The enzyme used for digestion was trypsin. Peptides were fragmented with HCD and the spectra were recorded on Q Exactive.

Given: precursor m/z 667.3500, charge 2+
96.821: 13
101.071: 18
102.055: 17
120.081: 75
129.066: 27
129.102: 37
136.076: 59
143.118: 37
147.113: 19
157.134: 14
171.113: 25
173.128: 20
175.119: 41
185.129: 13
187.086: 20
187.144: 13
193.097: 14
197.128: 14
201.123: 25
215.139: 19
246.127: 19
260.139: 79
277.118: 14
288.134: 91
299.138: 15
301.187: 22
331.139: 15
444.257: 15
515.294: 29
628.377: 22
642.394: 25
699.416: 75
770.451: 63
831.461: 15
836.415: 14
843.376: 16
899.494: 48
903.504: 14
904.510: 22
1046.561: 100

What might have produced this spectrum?
TWFEAGPSIGLR 99%

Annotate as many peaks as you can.
m/z 101.071: int(AG-CO)
m/z 102.055: Imm-E
m/z 120.081: Imm-F
m/z 129.066: int(AG)
m/z 143.118: int(IG-CO)
m/z 171.113: int(IG)
m/z 173.128: int(SI-CO)
m/z 175.119: y1
m/z 201.123: int(SI)
m/z 260.139: a2
m/z 277.118: int(FE)
m/z 288.134: b2
m/z 642.394: y6
m/z 699.416: y7
m/z 770.451: y8
m/z 899.494: y9
m/z 1046.561: y10

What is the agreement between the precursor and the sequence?
The mass error is +2.1 ppm, as the calculated m/z is 667.3486.

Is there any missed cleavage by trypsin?
Missed sites: 0.

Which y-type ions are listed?
y1, y6, y7, y8, y9 and y10.